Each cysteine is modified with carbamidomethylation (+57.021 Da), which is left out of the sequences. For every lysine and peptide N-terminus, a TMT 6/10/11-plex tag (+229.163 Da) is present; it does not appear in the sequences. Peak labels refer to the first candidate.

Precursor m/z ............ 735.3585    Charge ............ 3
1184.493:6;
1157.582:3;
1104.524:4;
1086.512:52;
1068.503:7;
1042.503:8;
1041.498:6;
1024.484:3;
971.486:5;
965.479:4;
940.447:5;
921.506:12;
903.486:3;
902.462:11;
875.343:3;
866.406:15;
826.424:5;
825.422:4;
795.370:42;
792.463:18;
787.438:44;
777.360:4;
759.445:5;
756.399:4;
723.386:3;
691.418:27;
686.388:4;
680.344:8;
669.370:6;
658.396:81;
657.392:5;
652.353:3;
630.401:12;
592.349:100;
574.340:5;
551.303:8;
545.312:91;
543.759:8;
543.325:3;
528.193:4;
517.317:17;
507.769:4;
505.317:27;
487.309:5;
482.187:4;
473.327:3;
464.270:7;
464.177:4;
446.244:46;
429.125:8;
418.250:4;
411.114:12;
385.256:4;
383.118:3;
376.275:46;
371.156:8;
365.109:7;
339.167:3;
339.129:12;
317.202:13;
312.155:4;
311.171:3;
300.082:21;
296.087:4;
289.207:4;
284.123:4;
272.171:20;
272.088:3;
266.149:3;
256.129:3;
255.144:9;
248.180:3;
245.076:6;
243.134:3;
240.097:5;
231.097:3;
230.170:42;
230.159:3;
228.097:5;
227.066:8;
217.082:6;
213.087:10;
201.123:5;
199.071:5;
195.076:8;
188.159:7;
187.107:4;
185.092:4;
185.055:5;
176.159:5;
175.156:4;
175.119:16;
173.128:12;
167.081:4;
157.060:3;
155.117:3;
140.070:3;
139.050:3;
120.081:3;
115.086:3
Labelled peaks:
173.128	int TV-28
187.107	int VS
199.071	int SE-18
201.123	int TV
213.087	int ET-18
217.082	int SE
227.066	int ED-18
230.170	intact tag
231.097	int ET
243.134	int IE
245.076	int ED
289.207	a1
317.202	b1
376.275	y1
418.250	a2
446.244	b2
487.309	y2-18
505.317	y2
517.317	a3
545.312	b3
574.340	y3-18
592.349	y3
630.401	a4
658.396	b4
691.418	y4
759.445	a5
787.438	b5
792.463	y5
902.462	b6
921.506	y6
971.486	b7-98
1086.512	b8-98
1184.493	b8
Assignment: SEVIEDS(+79.97)DVETVSEK 0.99
Mods: phosphorylation on S7 | Molecular formula: C84[13C]8H153N18[15N]2O39P | Calculated monoisotopic mass: 2203.0551 Da | Mass error: -0.6 ppm | Backbone bonds with an ion: 13 of 14 | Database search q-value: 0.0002 | Organism: Homo sapiens | Precursor neutral mass: 2203.054 Da | Order taken from the database: S7-D8

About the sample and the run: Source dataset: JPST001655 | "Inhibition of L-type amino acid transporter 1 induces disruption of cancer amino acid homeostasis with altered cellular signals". Sample: Homo sapiens. Experimental condition: material: biliary tract cancer cells; strain: KKU-100; time: 30 min; extract: Fe(III)-IMAC phosphopeptide enrichment. Protein digestion was performed with trypsin. The data come from Q Exactive.